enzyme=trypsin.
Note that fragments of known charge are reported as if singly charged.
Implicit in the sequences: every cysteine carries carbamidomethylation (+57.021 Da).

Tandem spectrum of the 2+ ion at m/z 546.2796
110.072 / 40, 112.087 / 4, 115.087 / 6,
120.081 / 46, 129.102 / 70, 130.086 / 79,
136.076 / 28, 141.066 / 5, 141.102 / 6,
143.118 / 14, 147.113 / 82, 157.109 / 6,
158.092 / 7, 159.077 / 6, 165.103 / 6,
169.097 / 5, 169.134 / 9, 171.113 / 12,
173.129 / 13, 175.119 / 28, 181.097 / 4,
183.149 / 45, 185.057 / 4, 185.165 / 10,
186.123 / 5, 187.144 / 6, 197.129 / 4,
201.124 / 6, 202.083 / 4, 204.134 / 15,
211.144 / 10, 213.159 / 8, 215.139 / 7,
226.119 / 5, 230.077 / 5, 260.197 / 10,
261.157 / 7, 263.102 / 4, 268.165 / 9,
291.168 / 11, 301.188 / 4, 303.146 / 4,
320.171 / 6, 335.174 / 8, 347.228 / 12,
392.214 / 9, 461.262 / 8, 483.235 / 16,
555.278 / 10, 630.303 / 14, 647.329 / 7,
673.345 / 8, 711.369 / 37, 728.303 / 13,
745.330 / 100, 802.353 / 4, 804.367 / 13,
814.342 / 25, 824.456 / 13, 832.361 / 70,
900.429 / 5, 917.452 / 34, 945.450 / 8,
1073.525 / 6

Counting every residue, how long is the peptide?
8 residues in total.

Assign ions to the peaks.
112.09 is immonium R-NH3, 120.08 is immonium F, 129.10 is y1-H2O, 130.09 is y1-NH3, 136.08 is immonium Y, 147.11 is y1, 173.13 is internal SI-CO, 201.12 is internal SI, 260.20 is y2, 263.10 is internal FD, 303.15 is b2-NH3, 320.17 is b2, 347.23 is y3, 483.24 is b3, 630.30 is b4, 728.30 is b5-NH3, 745.33 is b5, 804.37 is a6, 832.36 is b6, 917.45 is a7, 945.45 is b7

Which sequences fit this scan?
1. RYYFDSIK | 0.99